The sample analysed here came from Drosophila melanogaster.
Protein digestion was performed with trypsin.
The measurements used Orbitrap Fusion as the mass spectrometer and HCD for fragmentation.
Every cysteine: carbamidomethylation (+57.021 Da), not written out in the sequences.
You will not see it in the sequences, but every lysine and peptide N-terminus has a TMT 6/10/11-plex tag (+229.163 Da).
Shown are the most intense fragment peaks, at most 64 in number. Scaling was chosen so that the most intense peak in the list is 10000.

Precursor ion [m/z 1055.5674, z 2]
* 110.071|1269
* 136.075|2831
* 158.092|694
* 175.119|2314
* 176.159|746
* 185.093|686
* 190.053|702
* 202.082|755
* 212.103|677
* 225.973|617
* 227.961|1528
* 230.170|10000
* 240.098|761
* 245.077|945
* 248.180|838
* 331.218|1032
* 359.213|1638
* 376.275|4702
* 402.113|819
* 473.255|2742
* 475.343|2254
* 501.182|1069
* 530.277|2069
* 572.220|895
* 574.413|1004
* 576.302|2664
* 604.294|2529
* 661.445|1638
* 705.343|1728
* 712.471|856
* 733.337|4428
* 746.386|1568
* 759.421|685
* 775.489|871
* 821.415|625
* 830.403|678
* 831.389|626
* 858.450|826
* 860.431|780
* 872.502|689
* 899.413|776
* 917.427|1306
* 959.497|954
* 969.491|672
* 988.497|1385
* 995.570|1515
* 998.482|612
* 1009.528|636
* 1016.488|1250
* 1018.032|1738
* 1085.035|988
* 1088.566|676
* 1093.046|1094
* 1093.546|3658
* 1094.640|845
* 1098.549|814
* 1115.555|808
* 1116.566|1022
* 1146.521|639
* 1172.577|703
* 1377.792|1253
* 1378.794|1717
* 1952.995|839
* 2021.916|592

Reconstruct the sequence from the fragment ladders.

The neutral mass is 2109.120 Da for the 2+ precursor at m/z 1055.5674.

y ions, from the C-terminus, starting at water plus a proton (19.018):
y1 376.275: +357.257 = K(+229.16)
y2 475.343: +99.068 = V
y3 574.413: +99.070 = V
y4 661.445: +87.032 = S
y5 775.489: +114.044 = N
y7 995.570: +220.081 = possibly G + Y (order not shown)
y8 1094.640: +99.070 = V
y? 1377.792: +283.152 = possibly P + W (order not shown)
The gap from the last y ion to the whole peptide (MH+) is 732.34, which corresponds to a gap that this step does not resolve

Stepping through the b ions from the N-terminus, beginning from a proton (1.007):
b1 359.213: +358.206 = E with the terminal +229.16
b2 473.255: +114.042 = N
b3 604.294: +131.039 = M
b4 733.337: +129.043 = E
b6 917.427: +184.090 = possibly P + S (order not shown)
b7 1016.488: +99.061 = V
b8 1115.555: +99.067 = V
b9 1172.577: +57.022 = G

Joining the ladders at b 1172.577 and y 775.489: 163.07 = Y

So far the sequence reads ENME[184.090]VVGYNSVVK, with masses in place of the unread parts.

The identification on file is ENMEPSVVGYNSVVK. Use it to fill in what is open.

Gap 184.090 -> PS (184.085)
Calculated mass 2109.118 Da; observed 2109.120 Da.

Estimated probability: 0.99
What each peak is: {"230.17": "cleaved tag", "376.28": "y1", "733.34": "b4", "136.08": "immonium Y", "473.26": "b2", "576.30": "a3", "604.29": "b3", "475.34": "y2", "705.34": "a4", "1378.79": "y11 M+1", "359.21": "b1", "661.45": "y4", "995.57": "y7", "988.50": "a7", "917.43": "b6", "1377.79": "y11", "1016.49": "b7", "331.22": "a1", "1116.57": "b8 M+1", "574.41": "y3", "775.49": "y5", "1094.64": "y8", "1115.56": "b8", "899.41": "b6-H2O", "202.08": "int NS", "1172.58": "b9", "185.09": "int PS", "998.48": "b7-H2O"}